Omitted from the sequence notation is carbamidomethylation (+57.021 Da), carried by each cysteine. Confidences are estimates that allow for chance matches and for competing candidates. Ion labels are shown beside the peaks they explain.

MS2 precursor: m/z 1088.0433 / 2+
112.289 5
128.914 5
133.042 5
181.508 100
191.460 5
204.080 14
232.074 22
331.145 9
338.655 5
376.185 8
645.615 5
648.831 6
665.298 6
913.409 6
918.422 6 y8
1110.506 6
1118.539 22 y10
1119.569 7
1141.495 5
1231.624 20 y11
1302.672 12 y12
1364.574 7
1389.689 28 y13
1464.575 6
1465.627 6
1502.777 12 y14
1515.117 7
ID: EDLDSLLSALSLNEESLGNR
Certainty: strong
Modifications: none
Formula: C90H151N25O37
Mass error: +0.8 ppm
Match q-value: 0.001
From protein: Eukaryotic translation initiation factor 4B (EIF4B, P23588)
Protein positions: 145-164
Neutral mass: 2174.072 Da
Order taken from the database: E1-L6, S11-L12, N13-R20

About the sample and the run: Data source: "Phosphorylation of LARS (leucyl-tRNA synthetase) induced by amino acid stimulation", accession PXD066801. Sample organism: Homo sapiens. Digestion was done with trypsin. MS/MS acquired on Orbitrap Eclipse.